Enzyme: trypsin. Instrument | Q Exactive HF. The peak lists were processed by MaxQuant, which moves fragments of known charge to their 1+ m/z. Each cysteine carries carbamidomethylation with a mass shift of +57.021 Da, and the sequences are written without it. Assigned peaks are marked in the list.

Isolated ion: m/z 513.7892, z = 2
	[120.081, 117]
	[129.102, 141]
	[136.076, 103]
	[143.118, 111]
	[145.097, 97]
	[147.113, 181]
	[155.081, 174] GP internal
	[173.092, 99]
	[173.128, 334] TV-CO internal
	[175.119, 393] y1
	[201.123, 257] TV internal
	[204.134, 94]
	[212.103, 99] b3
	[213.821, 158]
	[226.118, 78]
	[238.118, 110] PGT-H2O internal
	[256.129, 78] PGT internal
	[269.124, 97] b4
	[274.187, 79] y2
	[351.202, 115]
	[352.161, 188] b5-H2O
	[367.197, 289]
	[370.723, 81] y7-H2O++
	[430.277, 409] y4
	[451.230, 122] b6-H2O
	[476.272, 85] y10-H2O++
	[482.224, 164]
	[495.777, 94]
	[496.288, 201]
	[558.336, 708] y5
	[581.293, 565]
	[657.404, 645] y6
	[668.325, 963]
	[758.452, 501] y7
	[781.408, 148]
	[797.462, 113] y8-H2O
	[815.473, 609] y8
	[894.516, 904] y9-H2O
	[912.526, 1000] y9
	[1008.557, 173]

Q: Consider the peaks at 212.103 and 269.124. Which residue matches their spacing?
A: Here the gap is 57.021, a match for glycine (G) with its residue mass of 57.021.

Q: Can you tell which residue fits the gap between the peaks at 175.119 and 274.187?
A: Peak-to-peak difference 99.068; matches valine (V), residue mass 99.068.

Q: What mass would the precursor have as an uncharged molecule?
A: M = (m/z − 1.00728) × 2 = 1025.564 Da.

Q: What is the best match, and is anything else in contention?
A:
- GGPGTVQGVVR	0.99

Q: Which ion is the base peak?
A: m/z 912.526 is identified as y9, representing the last 9 residues (PGTVQGVVR), charge 1+.

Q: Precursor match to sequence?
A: +2.0 ppm, based on a calculated m/z of 513.7882.